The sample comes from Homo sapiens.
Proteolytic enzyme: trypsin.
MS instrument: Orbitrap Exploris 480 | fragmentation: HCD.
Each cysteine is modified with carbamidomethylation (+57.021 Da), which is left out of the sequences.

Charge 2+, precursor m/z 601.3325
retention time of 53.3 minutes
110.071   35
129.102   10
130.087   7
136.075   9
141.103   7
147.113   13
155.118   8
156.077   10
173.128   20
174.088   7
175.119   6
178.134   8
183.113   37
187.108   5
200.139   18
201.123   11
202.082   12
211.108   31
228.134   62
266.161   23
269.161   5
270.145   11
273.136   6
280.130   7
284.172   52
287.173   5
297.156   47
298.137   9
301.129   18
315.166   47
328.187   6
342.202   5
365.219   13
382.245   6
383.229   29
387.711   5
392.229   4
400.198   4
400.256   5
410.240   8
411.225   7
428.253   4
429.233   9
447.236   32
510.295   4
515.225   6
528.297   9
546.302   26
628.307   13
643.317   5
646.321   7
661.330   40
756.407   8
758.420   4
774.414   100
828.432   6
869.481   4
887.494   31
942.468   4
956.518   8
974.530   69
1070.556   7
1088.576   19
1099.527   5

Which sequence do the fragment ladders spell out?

Precursor m/z = 601.3325, charge = 2+, neutral mass = 1200.650 Da.

The y series is read from the C-terminus and starts from water plus a proton (19.018):
y1 147.113: +128.095 = K
y2 284.172: +137.059 = H
y3 447.236: +163.064 = Y
y4 546.302: +99.066 = V
y5 661.330: +115.028 = D
y6 774.414: +113.084 = L/I
y7 887.494: +113.080 = L/I
y8 974.530: +87.036 = S
y9 1088.576: +114.046 = N
Last y ion to MH+: 113.08 = L/I

The b ions, taken from the N-terminus, build up from a proton (1.007):
b2 228.134: +227.127 = perhaps A + R, or L/I + N, or Q + V (order unknown)
b3 315.166: +87.032 = S
b4 428.253: +113.087 = L/I

The peptide matched here is LNSIIDVYHK; its mass is calculated as 1200.650 Da. Note that the steps do not separate L from I.

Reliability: 99%
Peak labels: 110.071 (immonium H), 129.102 (y1-H2O), 130.087 (y1-NH3), 136.075 (immonium Y), 147.113 (y1), 173.128 (int SI-CO), 174.088 (int NS-CO), 183.113 (int SI-H2O), 200.139 (a2), 201.123 (int SI), 202.082 (int NS), 211.108 (b2-NH3), 228.134 (b2), 266.161 (y2-H2O), 273.136 (int YH-CO), 284.172 (y2), 287.173 (a3), 297.156 (b3-H2O), 298.137 (b3-NH3), 301.129 (int YH), 315.166 (b3), 328.187 (int IDV), 342.202 (int IID), 387.711 (y6++), 400.198 (int VYH), 400.256 (a4), 410.240 (b4-H2O), 411.225 (b4-NH3), 428.253 (b4), 429.233 (int SIID), 447.236 (y3), 515.225 (int DVYH), 528.297 (y4-H2O), 546.302 (y4), 643.317 (y5-H2O), 661.330 (y5), 756.407 (y6-H2O), 774.414 (y6), 869.481 (y7-H2O), 887.494 (y7), 956.518 (y8-H2O), 974.530 (y8), 1070.556 (y9-H2O), 1088.576 (y9)